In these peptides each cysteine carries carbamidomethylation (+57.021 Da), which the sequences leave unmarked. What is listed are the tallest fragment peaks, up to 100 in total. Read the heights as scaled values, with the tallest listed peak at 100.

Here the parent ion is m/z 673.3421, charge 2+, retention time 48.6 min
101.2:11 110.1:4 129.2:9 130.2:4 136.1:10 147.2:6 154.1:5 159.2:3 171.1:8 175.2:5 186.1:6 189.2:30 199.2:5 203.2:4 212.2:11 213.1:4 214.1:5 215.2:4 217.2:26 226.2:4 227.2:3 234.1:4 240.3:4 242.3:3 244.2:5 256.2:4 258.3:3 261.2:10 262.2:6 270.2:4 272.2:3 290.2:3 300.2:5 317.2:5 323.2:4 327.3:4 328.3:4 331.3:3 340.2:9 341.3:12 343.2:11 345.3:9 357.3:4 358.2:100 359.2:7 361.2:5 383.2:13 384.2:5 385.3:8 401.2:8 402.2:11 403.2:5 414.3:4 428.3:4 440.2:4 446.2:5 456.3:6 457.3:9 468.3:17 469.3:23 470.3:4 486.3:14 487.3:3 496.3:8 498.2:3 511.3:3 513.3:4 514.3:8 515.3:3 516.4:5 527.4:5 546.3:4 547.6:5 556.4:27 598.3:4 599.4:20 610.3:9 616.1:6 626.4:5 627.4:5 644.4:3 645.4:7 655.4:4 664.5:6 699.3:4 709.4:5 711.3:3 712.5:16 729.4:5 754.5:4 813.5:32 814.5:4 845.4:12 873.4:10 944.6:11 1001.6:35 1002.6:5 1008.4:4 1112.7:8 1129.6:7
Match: SEQGMTLLQPNK
Match probability: 99%
Lower-ranked matches: none
Mods: none
Theoretical neutral mass: 1344.6708 Da
Bonds covered: 10 of 11
Observed mass: 1344.670 Da
Stretches of unproven order: S1-E2
Ion assignments: 129.2 (y1-H2O), 147.2 (y1), 189.2 (a2), 199.2 (b2-H2O), 217.2 (b2), 244.2 (y2-NH3), 261.2 (y2), 317.2 (a3), 340.2 (y3-H2O), 341.3 (y3-NH3), 345.3 (b3), 358.2 (y3), 359.2 (y3 isotope), 402.2 (b4), 468.3 (y4-H2O), 469.3 (y4-NH3), 470.3 (y4-NH3 isotope), 486.3 (y4), 487.3 (y4 isotope), 556.4 (y10-H2O++), 599.4 (y5), 712.5 (y6), 729.4 (b7-H2O), 813.5 (y7), 814.5 (y7 isotope), 944.6 (y8), 1001.6 (y9), 1002.6 (y9 isotope), 1112.7 (y10-NH3), 1129.6 (y10)

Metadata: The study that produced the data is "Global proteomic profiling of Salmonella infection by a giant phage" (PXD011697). The sample: organism: Salmonella enterica serovar Typhimurium; material: cells; medium: M9CA medium with glucose. Protein cleavage by trypsin. MS instrument: Orbitrap Fusion Lumos. Fragments were measured at unit resolution, so match them within 0.5 m/z.